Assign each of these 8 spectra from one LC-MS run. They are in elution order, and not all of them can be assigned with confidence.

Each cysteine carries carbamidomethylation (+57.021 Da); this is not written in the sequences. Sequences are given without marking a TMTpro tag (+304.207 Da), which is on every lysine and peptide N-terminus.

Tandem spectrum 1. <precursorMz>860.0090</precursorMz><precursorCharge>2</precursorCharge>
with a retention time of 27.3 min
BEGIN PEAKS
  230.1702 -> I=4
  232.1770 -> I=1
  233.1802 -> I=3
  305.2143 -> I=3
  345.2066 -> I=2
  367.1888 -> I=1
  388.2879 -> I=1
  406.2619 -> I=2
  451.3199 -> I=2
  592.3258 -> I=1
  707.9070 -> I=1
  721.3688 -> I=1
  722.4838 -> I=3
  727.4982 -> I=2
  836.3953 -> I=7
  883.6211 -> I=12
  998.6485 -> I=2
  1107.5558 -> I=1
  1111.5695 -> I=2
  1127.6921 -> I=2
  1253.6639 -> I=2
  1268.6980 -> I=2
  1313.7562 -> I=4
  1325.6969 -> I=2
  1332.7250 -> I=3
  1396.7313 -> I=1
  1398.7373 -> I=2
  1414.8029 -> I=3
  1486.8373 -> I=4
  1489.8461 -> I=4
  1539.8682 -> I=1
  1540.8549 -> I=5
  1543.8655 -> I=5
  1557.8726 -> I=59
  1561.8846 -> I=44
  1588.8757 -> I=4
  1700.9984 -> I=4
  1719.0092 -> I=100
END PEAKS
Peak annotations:
ion	m/z
y1 +K	451.3199
y2 +K	883.6211
y3 +D	998.6485
y4 +E	1127.6921
y6 +GE	1313.7562
b1 +T	406.2619
b3 +GE	592.3258
b4 +E	721.3688
b5 +D	836.3953
b6 +K	1268.6980
p	1719.0092
intact tag	305.2143
Ranking:
  TGEEDKK: 0.90

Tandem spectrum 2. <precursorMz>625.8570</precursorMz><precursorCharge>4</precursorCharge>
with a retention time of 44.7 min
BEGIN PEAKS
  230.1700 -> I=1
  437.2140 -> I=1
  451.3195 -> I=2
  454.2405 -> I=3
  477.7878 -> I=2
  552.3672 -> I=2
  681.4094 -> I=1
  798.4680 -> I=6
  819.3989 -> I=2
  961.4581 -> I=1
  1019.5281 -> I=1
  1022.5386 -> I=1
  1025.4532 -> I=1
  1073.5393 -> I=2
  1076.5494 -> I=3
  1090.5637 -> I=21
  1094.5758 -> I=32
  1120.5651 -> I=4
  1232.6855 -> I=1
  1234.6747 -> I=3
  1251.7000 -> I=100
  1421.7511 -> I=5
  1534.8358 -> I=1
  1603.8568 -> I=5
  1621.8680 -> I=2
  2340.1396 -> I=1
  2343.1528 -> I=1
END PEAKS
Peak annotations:
ion	m/z
y1 +K	451.3195
y2 +T	552.3672
y3 +E	681.4094
b7	1421.7511
b8 +L	1534.8358
b9 +S	1621.8680
b9-H2O	1603.8568
Ranking:
  HKDTTDDLSVVETK: 0.90

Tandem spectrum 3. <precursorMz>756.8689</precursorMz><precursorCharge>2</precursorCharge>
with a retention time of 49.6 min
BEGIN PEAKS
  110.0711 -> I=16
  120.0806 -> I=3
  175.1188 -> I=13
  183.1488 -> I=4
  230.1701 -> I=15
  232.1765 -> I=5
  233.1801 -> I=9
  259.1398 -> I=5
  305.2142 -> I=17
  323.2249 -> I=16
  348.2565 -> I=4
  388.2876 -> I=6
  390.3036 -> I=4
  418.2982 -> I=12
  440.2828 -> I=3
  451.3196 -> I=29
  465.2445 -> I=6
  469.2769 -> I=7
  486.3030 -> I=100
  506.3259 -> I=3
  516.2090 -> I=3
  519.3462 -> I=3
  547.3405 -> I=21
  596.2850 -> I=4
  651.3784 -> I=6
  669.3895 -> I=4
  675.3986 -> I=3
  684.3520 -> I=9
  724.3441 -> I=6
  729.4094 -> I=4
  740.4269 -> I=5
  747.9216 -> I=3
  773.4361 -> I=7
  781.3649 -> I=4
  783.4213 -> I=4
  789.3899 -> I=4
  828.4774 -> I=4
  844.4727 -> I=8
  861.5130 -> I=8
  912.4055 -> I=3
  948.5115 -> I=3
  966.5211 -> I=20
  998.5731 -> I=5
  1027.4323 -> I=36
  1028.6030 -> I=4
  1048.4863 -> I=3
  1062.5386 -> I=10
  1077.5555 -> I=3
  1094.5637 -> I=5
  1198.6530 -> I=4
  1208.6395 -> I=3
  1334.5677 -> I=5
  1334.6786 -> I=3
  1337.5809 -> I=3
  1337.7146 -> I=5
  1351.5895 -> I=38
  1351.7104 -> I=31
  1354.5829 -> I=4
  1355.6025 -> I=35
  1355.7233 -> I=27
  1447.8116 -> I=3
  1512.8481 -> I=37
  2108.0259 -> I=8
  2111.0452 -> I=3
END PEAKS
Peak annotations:
ion	m/z
y1 +R	175.1188
y4 +PIT	486.3030
y7 +GMD	789.3899
y9 +MQ	1048.4863
b1 +C	465.2445
b2 +M	596.2850
b3 +Q	724.3441
b4 +G	781.3649
b5 +M	912.4055
b6 +D	1027.4323
y2-NH3	259.1398
y4-NH3	469.2769
intact tag	305.2142
Ranking:
  CMQGMDPITR: 0.99

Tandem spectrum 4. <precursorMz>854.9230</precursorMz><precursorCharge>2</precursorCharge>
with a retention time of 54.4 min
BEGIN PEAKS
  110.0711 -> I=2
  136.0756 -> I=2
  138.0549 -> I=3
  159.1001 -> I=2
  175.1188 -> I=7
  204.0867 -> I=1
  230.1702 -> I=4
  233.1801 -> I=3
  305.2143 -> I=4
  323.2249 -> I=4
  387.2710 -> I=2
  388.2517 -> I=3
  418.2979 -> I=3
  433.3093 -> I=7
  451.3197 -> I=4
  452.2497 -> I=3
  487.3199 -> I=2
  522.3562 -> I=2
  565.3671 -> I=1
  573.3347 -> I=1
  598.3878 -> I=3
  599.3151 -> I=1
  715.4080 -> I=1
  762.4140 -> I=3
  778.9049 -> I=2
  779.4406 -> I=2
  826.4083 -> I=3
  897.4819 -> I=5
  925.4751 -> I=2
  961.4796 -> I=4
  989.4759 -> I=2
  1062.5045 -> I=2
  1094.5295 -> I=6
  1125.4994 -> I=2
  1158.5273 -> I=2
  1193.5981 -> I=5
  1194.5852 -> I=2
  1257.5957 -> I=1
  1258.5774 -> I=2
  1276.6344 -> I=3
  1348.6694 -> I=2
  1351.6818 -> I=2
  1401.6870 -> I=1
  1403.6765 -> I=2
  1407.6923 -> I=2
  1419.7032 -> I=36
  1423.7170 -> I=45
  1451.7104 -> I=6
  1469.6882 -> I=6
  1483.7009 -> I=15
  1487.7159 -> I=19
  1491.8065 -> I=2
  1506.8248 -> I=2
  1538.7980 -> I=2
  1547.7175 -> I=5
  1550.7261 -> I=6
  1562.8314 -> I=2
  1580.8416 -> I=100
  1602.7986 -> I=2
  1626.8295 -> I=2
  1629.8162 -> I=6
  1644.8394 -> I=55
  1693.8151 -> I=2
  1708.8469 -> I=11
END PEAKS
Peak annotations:
ion	m/z
y1 +R	175.1188
y3 +LV	387.2710
y5 +GE	573.3347
y10	1158.5273
y11 +V	1257.5957
b1 +M[Oxidation]	452.2497
b5	826.4083
b6 +Y	989.4759
y10-CH4SO	1094.5295
y11-CH4SO	1193.5981
b2-CH4SO	487.3199
b5-CH4SO	762.4140
b6-CH4SO	925.4751
b9-CH4SO	1258.5774
a6	961.4796
p	1708.8469
imm Y	136.0756
intact tag	305.2143
Ranking:
  M[Oxidation]VSGMYM[Oxidation]GELVR: 0.90

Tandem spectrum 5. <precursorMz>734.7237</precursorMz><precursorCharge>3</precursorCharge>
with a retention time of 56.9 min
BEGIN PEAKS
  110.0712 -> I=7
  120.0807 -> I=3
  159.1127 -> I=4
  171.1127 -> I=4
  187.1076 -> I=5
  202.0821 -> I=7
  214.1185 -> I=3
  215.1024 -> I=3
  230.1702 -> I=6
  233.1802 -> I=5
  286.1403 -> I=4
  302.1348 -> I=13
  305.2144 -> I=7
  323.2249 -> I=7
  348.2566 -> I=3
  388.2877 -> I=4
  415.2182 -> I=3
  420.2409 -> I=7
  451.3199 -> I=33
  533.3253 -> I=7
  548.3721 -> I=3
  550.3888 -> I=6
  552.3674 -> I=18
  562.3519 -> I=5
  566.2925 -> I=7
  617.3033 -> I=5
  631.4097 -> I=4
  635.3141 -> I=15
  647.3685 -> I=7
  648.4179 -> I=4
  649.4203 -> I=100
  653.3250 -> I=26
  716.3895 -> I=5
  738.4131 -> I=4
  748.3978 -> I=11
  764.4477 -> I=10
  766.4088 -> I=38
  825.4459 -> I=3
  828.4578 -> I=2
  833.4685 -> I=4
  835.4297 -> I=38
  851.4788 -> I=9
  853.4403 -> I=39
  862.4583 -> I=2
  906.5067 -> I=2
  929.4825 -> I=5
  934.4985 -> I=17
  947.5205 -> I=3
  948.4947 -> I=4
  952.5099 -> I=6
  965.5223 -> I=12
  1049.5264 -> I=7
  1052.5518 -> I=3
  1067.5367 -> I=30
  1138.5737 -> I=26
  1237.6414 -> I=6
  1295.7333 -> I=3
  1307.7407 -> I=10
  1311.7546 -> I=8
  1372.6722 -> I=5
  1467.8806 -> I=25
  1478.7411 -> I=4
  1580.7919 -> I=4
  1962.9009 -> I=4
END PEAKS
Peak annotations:
ion	m/z
y1 +K	451.3199
y2 +T	552.3674
y3 +P	649.4203
y4 +D	764.4477
y5 +S	851.4788
y6 +N	965.5223
b2 +CT	566.2925
b3 +S	653.3250
b4 +L	766.4088
b5 +S	853.4403
b6 +V	952.5099
b7 +D	1067.5367
b8 +A	1138.5737
b9 +V	1237.6414
y3-H2O	631.4097
y5-H2O	833.4685
y6-H2O	947.5205
y6-NH3	948.4947
b3-H2O	635.3141
b4-H2O	748.3978
b5-H2O	835.4297
b6-H2O	934.4985
b7-H2O	1049.5264
a4	738.4131
a5	825.4459
internal-SV-CO	159.1127
internal-AV	171.1127
internal-SV	187.1076
internal-NS	202.0821
internal-VN	214.1185
internal-VD	215.1024
internal-VDA	286.1403
internal-SVD	302.1348
internal-LSVD	415.2182
intact tag	305.2144
Ranking:
  CTSLSVDAVNSDPTK: 0.99

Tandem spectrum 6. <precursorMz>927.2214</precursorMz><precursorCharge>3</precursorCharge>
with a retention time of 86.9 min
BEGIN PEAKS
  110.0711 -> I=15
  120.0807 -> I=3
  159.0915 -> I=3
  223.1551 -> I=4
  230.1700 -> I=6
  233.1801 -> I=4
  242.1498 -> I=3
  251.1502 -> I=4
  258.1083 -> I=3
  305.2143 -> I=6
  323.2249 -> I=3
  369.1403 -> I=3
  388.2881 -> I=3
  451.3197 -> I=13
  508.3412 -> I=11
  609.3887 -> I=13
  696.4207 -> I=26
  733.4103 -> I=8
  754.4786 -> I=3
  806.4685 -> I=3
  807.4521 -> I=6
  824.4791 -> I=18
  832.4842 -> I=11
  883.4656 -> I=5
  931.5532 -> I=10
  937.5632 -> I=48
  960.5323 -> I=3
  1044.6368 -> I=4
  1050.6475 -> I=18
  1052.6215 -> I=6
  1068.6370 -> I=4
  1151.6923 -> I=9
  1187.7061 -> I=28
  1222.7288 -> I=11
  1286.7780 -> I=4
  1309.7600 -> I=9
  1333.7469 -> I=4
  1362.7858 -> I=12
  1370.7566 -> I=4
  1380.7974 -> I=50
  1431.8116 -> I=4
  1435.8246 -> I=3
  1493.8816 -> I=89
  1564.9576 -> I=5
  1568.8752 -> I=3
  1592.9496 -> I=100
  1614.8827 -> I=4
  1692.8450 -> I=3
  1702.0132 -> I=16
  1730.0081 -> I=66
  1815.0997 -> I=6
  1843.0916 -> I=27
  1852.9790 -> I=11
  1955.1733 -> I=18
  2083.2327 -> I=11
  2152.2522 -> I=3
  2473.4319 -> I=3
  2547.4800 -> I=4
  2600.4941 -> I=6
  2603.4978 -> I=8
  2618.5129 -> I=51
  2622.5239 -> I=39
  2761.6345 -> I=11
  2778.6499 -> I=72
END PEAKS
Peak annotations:
ion	m/z
y1 +K	451.3197
y2 +G	508.3412
y3 +T	609.3887
y4 +S	696.4207
y5 +Q	824.4791
y6 +L	937.5632
y7 +I	1050.6475
y8 +H	1187.7061
y9 +V	1286.7780
b4	1052.6215
b5 +V	1151.6923
b6 +A	1222.7288
b7 +S	1309.7600
b8 +A	1380.7974
b9 +L	1493.8816
b10 +V	1592.9496
b11 +H	1730.0081
b12 +I	1843.0916
y5-H2O	806.4685
y5-NH3	807.4521
b8-H2O	1362.7858
a10	1564.9576
a11	1702.0132
a12	1815.0997
internal-HI-CO	223.1551
internal-LQ	242.1498
internal-HI	251.1502
imm H	110.0711
intact tag	305.2143
Ranking:
  GKEEVASALVHILQSTGK: 0.99

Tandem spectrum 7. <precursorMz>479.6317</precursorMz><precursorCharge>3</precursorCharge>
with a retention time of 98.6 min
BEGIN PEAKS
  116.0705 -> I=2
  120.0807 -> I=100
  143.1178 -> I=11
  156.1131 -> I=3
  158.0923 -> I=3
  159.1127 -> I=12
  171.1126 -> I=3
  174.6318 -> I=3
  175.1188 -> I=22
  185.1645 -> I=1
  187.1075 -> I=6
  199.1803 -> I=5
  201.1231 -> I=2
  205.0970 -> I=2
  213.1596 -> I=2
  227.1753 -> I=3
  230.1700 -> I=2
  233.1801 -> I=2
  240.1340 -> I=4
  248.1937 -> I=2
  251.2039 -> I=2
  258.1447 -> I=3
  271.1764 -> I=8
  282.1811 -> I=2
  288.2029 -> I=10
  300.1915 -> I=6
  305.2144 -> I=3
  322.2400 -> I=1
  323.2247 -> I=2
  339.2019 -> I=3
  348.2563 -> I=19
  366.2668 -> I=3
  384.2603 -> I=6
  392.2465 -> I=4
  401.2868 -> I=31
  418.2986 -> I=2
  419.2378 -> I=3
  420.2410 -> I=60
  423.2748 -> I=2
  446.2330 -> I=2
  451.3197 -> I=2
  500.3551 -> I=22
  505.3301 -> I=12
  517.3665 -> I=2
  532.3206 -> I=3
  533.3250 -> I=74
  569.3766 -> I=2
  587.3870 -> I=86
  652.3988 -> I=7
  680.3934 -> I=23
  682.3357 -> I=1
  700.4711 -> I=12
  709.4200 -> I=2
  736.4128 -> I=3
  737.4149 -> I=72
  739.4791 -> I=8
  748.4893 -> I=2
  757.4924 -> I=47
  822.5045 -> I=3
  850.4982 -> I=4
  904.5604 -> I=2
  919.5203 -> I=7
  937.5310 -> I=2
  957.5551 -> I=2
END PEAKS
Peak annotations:
ion	m/z
y1 +R	175.1188
y2 +I	288.2029
y3 +L	401.2868
y4 +V	500.3551
y5 +S	587.3870
y6 +L	700.4711
y7 +G	757.4924
y8 +F	904.5604
b1 +D	420.2410
b2 +L	533.3250
b3 +F	680.3934
b4 +G	737.4149
b5 +L	850.4982
b6 +S	937.5310
y1-NH3	158.0923
y2-NH3	271.1764
y3-NH3	384.2603
y5-H2O	569.3766
y7-H2O	739.4791
b6-H2O	919.5203
a1	392.2465
a2	505.3301
a3	652.3988
a4	709.4200
a5	822.5045
internal-GL-CO	143.1178
internal-SV-CO	159.1127
internal-GL	171.1126
internal-VL-CO	185.1645
internal-SV	187.1075
internal-LI-CO	199.1803
internal-LS	201.1231
internal-FG	205.0970
internal-VL	213.1596
internal-LI	227.1753
internal-GLS-H2O	240.1340
internal-GLS	258.1447
internal-LSV-H2O	282.1811
internal-LSV	300.1915
imm F	120.0807
intact tag	305.2144
Ranking:
  DLFGLSVLIR: 0.99

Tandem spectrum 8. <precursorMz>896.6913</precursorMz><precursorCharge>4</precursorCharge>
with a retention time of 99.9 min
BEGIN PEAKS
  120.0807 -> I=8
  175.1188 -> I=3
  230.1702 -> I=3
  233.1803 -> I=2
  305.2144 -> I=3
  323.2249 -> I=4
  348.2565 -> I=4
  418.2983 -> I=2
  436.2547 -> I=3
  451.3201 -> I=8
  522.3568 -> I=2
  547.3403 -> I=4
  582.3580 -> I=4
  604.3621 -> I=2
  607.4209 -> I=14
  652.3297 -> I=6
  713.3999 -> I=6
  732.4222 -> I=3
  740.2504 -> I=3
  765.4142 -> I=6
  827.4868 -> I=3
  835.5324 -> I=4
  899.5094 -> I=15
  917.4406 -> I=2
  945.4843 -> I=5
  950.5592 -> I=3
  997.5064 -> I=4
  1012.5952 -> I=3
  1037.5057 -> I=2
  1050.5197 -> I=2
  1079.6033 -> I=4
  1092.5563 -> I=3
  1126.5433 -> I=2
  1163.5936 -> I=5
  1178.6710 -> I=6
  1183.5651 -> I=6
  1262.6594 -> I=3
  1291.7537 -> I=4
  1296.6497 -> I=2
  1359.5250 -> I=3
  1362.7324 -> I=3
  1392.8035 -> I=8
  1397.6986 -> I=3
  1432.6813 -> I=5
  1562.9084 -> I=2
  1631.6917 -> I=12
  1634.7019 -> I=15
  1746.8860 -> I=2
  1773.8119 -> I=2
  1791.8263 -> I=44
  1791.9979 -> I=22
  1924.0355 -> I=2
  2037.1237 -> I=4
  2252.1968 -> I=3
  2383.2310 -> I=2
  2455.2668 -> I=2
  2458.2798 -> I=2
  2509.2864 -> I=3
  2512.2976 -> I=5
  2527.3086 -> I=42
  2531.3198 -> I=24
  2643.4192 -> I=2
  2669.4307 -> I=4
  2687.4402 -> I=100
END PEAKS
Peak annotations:
ion	m/z
y1 +R	175.1188
y8	899.5094
y9 +I	1012.5952
b7	1037.5057
y10-H2O++	547.3403
b14-NH3	1791.8263
imm F	120.0807
intact tag	305.2144
Ranking:
  QASTSEESDEM[Oxidation]PVPDSESVFVIPGSALLWR: 0.60

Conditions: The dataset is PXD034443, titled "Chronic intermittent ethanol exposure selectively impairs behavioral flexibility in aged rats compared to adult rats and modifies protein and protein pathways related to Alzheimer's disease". Biological source: Rattus norvegicus. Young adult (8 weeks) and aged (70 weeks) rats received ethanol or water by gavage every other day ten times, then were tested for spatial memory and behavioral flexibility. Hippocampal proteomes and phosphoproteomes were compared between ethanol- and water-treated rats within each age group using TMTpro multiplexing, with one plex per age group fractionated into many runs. Sample details: material: hippocampus; time: aged (70 weeks old at start); tmt mix: ethanol gavage and water gavage rats; fraction: 23. Peptides were produced with trypsin as the protease. Spectra were acquired on Q Exactive HF.